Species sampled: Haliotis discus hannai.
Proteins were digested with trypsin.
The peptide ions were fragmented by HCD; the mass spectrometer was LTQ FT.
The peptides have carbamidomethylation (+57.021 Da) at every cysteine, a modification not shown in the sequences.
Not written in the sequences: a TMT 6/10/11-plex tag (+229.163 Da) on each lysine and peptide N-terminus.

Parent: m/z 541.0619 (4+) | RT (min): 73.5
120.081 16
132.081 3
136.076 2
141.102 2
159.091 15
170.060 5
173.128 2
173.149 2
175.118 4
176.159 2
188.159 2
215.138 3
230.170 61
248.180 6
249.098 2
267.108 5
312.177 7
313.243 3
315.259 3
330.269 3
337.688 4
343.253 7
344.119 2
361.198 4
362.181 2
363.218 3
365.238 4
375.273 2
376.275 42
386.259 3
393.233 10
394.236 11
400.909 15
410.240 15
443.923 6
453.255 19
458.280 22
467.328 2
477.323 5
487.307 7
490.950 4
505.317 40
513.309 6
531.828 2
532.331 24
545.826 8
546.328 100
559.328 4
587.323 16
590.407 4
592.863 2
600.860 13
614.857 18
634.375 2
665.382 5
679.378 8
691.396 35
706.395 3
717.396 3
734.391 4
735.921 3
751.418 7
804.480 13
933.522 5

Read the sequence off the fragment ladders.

Precursor m/z 541.0619, charge 4+, neutral mass 2160.218 Da.

y-ion ladder, read starting at the C-terminus, from H2O plus a proton (19.018):
y1 376.275: +357.257 = K(+229.16)
y2 505.317: +129.042 = E
y3 691.396: +186.079 = W
y4 804.480: +113.084 = L/I
y5 933.522: +129.042 = E
MH+ exceeds the last y ion by 1227.70, corresponding to a gap, left open

b ions read from the N-terminal end; the starting point is a proton (1.007):
b1 343.253: +342.246 = L/I with the terminal +229.16
b2 458.280: +115.027 = D
b3 587.323: +129.043 = E
b4 734.391: +147.068 = F

Between the cleavages of b 734.391 and y 933.522, by the precursor mass: 494.32 = possibly H + K(+229.16)

The steps fix LDEF[gap 494.32]ELWEK, where a mass stands for residues that they leave open. Each L may be isoleucine.

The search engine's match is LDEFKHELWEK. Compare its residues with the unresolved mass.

K[TMT6plex]H weighs 494.317, for the gap of 494.32.
Whole peptide: calculated 2160.219 Da, measured 2160.218.

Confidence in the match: near certain
What each peak is: y1 at 376.275 | y2 at 505.317 | y3 at 691.396 | y4 at 804.480 | y5 at 933.522 | b1 at 343.253 | b2 at 458.280 | b3 at 587.323 | b4 at 734.391 | b5++ at 546.328 | b6++ at 614.857 | b6+++ at 410.240 | b7++ at 679.378 | b7+++ at 453.255 | b8++ at 735.921 | b8+++ at 490.950 | y2-H2O at 487.307 | y3-NH3++ at 337.688 | a1 at 315.259 | a3 at 559.328 | a4 at 706.395 | int HE-H2O at 249.098 | int HE at 267.108 | int EFK at 634.375 | F immonium at 120.081 | W immonium at 159.091 | tag ion at 230.170